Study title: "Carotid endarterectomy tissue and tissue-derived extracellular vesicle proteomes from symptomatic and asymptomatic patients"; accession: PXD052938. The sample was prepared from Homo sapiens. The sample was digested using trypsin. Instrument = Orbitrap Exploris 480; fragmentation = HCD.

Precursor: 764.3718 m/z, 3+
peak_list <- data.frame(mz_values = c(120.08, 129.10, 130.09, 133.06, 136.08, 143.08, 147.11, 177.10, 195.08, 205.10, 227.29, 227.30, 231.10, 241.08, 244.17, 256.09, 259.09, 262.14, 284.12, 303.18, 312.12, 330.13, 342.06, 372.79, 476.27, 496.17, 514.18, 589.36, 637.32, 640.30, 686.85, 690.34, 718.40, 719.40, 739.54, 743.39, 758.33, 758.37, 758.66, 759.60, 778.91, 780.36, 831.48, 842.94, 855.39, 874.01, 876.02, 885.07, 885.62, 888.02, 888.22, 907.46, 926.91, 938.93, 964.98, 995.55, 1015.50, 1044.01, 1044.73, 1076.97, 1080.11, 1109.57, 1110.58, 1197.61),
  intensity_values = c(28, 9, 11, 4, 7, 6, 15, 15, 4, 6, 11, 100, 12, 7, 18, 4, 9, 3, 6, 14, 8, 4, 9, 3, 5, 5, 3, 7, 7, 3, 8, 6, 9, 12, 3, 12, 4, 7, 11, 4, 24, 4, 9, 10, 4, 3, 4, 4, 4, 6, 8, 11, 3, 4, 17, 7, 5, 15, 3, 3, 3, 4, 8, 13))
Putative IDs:
#1 GFGTDEQAIVDVVANRSNDQR, probability 0.99
Modified residues: none
Calculated monoisotopic mass: 2290.0938 Da
Precursor mass error: -0.1 ppm
Bond coverage: 10 of 20
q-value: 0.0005
Protein match: Annexin A7 (ANXA7, P20073)
Taxon: Homo sapiens
Observed mass: 2290.094 Da
Annotated peaks: 120.08: imm. F, 778.91: y(14)^2, 964.98: y(17)^2, 1044.01: y(19)^2, 177.10: a(2), 303.18: y(2), 743.39: y(13)^2, 907.46: y(16)^2, 842.94: y(15)^2, 686.85: y(12)^2, 637.32: y(11)^2, 758.37: parent-18^3, 205.10: b(2), 1015.50: y(18)^2
Likely interfering peptide: EEASDYLELDTIK (2+), giving 147.11: y(1), 259.09: b(2), 330.13: b(3), 476.27: y(4), 589.36: y(5), 718.40: y(6), 831.48: y(7), 1109.57: y(9)